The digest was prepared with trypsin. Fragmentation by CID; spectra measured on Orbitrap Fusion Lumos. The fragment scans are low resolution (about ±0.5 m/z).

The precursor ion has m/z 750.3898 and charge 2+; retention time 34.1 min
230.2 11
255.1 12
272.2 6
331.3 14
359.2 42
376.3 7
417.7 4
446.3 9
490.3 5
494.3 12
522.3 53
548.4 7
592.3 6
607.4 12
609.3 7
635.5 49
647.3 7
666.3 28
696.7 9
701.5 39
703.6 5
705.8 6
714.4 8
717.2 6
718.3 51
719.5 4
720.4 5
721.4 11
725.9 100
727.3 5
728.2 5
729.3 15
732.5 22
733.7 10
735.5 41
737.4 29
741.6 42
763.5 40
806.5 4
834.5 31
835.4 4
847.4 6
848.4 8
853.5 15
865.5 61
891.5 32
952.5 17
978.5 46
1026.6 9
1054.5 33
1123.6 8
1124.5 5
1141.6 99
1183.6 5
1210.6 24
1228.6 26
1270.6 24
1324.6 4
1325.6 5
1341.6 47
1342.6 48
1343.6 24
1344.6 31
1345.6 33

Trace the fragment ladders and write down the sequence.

The precursor m/z of 750.3898 at charge 2+ translates to a neutral mass of 1498.765 Da.

The y series goes from the C-terminus, and its starting value is water plus a proton (19.018):
y2 272.2: +253.2 = a gap, perhaps P + R
y4 446.3: +174.1 = a gap consistent with S + S
y5 609.3: +163.0 = Y
y6 666.3: +57.0 = G
y7 737.4: +71.1 = A
y8 865.5: +128.1 = Q
y9 978.5: +113.0 = L/I
y10 1141.6: +163.1 = Y
Difference between MH+ and the last y ion: 358.2 = E with the terminal +229.16

The b-ion series, read from the N-terminus, with a start of 1.007 (one proton):
b2 522.3: +521.3 = a gap, perhaps E + Y, after taking off the terminal +229.16
b3 635.5: +113.2 = L/I
b4 763.5: +128.0 = Q
b5 834.5: +71.0 = A
b6 891.5: +57.0 = G
b7 1054.5: +163.0 = Y
b9 1228.6: +174.1 = a gap consistent with S + S
b10 1325.6: +97.0 = P
From the final b ion to the whole peptide (MH+ minus water): 156.2 = R

From these steps alone: [TMT6plex]-EYLQAGY[174.1]PR. I and L are not distinguished.

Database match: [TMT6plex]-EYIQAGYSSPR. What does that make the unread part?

SS weighs 174.064, for the gap of 174.1.
Its calculated mass is 1498.762 Da, and the precursor gives 1498.765.

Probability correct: 99%
Annotation: 1141.6 -> y10 | 865.5 -> y8 | 522.3 -> b2 | 635.5 -> b3 | 978.5 -> y9 | 359.2 -> y3 or b1 | 741.6 -> precursor-H2O 2+ | 735.5 -> a4 | 763.5 -> b4 | 1054.5 -> b7 | 891.5 -> b6 | 834.5 -> b5 | 737.4 -> y7 | 666.3 -> y6 | 1228.6 -> b9 | 1210.6 -> b9-H2O | 331.3 -> a1 | 607.4 -> a3 | 494.3 -> a2 | 255.1 -> y2-NH3 | 1026.6 -> a7 | 446.3 -> y4 | 848.4 -> y8-NH3 | 1123.6 -> b8-H2O or y10-H2O | 609.3 -> y5 | 592.3 -> y5-NH3 | 272.2 -> y2 | 847.4 -> y8-H2O | 1325.6 -> b10 | 720.4 -> y7-NH3 | 806.5 -> a5 | 835.4 -> b5 iso1